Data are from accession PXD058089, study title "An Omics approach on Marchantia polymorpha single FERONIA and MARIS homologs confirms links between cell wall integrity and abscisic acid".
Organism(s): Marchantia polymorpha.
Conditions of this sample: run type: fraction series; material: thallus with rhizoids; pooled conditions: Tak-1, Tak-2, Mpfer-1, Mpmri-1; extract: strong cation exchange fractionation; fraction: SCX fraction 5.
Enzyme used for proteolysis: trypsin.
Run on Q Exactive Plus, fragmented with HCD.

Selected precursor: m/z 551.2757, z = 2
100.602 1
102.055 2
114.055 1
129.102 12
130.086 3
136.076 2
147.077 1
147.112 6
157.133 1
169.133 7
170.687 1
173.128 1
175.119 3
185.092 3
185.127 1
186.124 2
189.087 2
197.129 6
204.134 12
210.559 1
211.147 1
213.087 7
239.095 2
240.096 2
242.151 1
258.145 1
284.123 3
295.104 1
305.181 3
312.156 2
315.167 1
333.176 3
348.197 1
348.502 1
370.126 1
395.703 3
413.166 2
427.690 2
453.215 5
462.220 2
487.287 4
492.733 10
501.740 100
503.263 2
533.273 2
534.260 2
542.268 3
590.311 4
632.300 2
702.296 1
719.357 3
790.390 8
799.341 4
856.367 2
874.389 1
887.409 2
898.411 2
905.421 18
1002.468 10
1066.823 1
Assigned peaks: {"147.112": "y1", "204.134": "y2", "333.176": "y3", "462.220": "y4", "590.311": "y5", "719.357": "y6", "790.390": "y7", "395.703": "y7^2", "905.421": "y8", "453.215": "y8^2", "1002.468": "y9", "501.740": "y9^2", "197.129": "b2", "312.156": "b3", "898.411": "b8", "129.102": "y1-H2O", "130.086": "y1-NH3", "186.124": "y2-H2O", "315.167": "y3-H2O", "887.409": "y8-H2O", "492.733": "y9-H2O^2", "169.133": "a2", "542.268": "precursor-H2O^2", "185.092": "int(PD-CO)", "213.087": "int(PD)", "258.145": "int(EK)", "284.123": "int(PDA)", "413.166": "int(PDAE)", "102.055": "imm. E"}
Call: VPDAEKEEGK
Confidence: 99%
Calculated monoisotopic mass: 1100.5350 Da | Mass error: +1.7 ppm | Share of listed intensity explained: 82% | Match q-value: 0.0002 | Source protein: Protein TIC 100 (AXG93_4273s1270, A0A176VGH9) | Protein positions: 40-49 | Taxon: Marchantia polymorpha | Precursor neutral mass: 1100.537 Da | Order not shown by the fragments: none